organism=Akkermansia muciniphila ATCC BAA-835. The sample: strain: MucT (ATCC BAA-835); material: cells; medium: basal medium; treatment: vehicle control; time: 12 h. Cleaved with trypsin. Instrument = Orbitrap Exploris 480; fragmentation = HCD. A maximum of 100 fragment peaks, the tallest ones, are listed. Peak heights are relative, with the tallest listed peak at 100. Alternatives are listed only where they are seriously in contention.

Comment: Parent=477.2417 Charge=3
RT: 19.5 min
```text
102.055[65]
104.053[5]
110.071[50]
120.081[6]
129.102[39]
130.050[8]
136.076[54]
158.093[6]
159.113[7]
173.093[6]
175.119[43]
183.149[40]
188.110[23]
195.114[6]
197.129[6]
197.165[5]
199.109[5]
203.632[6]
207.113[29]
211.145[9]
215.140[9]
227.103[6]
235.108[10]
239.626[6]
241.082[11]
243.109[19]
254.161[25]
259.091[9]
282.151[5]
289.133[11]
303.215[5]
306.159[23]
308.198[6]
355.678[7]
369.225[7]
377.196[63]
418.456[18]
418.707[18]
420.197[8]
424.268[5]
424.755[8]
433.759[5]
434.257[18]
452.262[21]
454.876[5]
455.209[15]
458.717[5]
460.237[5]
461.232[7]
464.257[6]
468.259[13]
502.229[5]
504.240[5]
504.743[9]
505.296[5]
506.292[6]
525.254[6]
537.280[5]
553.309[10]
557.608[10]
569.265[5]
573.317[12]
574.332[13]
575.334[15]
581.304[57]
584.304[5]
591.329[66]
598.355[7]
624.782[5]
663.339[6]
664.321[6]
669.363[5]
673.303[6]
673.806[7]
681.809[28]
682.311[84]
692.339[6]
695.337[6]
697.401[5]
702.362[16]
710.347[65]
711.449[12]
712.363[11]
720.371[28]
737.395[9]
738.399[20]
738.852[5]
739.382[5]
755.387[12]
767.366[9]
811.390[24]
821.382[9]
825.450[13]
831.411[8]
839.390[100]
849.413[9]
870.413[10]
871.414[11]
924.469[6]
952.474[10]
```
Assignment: RPPTEEELTAMR [99%]
Modifications: none | Molecular formula: C59H100N18O21S | Matched intensity: 45% | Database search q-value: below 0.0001 | Neutral mass: 1428.703 Da | Residues the ladder does not order: R1-P2, P3-T4
Ion assignments:
imm E 102.055
imm M 104.053
y1-17 158.093
y1 175.119
y4^2 239.626
b2 254.161
b5-18^2 282.151
y2-17 289.133
y2 306.159
b6^2 355.678
y3 377.196
b7^2 420.197
a4 424.268
b4 452.262
y4-18 460.237
a5 553.309
y5-18 573.317
b5 581.304
y5 591.329
b6-18 692.339
y6-18 702.362
b6 710.347
y6 720.371
a7 811.390
b7-18 821.382
y7-18 831.411
b7 839.390
y7 849.413
b8 952.474
Looks chimeric with: KLQDILHS, 2+, precursor 477.27. Ions: y2 243.109, y5 584.304, b5 598.355, y6 712.363, y7 825.450